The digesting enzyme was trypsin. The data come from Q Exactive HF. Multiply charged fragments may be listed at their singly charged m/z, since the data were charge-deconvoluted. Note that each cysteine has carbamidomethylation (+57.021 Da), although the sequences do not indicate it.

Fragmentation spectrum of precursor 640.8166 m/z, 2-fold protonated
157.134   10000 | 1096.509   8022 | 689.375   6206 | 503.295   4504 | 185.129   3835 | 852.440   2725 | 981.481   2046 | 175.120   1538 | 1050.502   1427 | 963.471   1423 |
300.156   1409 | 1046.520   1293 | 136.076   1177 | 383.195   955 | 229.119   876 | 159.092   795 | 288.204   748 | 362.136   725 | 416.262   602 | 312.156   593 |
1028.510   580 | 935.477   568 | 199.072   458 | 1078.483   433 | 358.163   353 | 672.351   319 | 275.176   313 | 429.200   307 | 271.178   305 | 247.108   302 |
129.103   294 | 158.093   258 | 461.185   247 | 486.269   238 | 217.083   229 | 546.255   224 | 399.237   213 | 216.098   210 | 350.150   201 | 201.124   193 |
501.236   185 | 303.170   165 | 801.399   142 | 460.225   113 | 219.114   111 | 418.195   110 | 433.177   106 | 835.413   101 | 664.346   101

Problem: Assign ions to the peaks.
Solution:
| m/z | ion |
|---|---|
| 136.08 | Imm-Y |
| 157.13 | a(2) |
| 158.09 | y(1)-NH3 |
| 159.09 | Imm-W |
| 175.12 | y(1) |
| 185.13 | b(2) |
| 201.12 | internal LD-CO |
| 216.10 | internal SQ |
| 229.12 | internal LD |
| 271.18 | y(2)-NH3 |
| 288.20 | y(2) |
| 300.16 | b(3) |
| 350.15 | internal YW |
| 358.16 | internal LDT[Formyl] |
| 399.24 | y(3)-NH3 |
| 416.26 | y(3) |
| 429.20 | b(4) |
| 486.27 | y(4)-NH3 |
| 503.30 | y(4) |
| 672.35 | y(5)-NH3 |
| 689.38 | y(5) |
| 835.41 | y(6)-NH3 |
| 852.44 | y(6) |
| 963.47 | y(7)-H2O |
| 981.48 | y(7) |
| 1096.51 | y(8) |

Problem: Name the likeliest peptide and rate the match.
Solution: ALDT[Formyl]YWSQLR
Confidence in the match: 90%
Lower-ranked matches: none

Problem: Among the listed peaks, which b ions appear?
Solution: b2, b3 and b4.